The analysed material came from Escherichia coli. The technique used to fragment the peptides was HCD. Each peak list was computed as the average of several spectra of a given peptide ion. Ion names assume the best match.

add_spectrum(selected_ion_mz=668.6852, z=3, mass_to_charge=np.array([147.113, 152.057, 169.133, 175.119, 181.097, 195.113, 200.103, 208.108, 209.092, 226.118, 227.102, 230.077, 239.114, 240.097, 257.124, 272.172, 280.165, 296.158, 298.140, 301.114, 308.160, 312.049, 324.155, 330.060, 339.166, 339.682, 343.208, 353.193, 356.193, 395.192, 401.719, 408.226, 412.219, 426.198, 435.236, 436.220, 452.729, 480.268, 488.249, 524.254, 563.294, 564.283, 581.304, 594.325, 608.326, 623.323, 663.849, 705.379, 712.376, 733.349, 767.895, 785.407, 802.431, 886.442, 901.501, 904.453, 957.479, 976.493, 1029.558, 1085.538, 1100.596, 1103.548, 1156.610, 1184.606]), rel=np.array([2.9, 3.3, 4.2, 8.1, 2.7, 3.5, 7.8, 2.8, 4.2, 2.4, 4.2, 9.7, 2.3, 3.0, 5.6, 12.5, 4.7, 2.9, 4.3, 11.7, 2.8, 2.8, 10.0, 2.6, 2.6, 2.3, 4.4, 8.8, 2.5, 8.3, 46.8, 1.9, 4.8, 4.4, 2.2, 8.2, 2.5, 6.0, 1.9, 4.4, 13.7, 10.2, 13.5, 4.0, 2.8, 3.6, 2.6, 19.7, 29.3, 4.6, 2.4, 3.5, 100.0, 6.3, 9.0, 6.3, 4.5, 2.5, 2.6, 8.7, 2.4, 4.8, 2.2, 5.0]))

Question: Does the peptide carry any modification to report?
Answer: No, none to report.

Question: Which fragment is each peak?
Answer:
  175.12 y1
  195.11 internal PP
  200.10 internal AQ
  208.11 b2-H2O
  209.09 b2-NH3
  226.12 b2
  227.10 internal PE
  257.12 internal QQ
  272.17 y2
  298.14 internal PEA
  308.16 b3-NH3
  324.16 internal PPE
  343.21 y3
  353.19 y6(2+)
  356.19 internal VQQ
  395.19 internal PPEA
  401.72 y7(2+)
  426.20 internal PEAQ
  435.24 b4-H2O
  436.22 b4-NH3
  480.27 y4
  563.29 b5-H2O
  564.28 b5-NH3
  581.30 b5
  608.33 y5
  663.85 y12(2+)
  705.38 y6
  712.38 y13(2+)
  767.90 y14-NH3(2+)
  785.41 y7-NH3
  802.43 y7
  886.44 b8-H2O
  901.50 y8
  904.45 b8
  957.48 b9-H2O
  1029.56 y9
  1085.54 b10-H2O
  1100.60 y10
  1103.55 b10
  1184.61 b11-H2O

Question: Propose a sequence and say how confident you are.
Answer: QPVQQPPEAQVPPQHAPR
Certainty: 0.99

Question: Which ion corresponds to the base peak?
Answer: m/z 802.431 is due to y7, that is, the last 7 residues (PPQHAPR), charge 1+.

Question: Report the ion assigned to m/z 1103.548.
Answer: The identity of the m/z 1103.548 peak is b10: the first 10 residues (QPVQQPPEAQ), charge 1+.

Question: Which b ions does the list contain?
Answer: b2, b5, b8 and b10.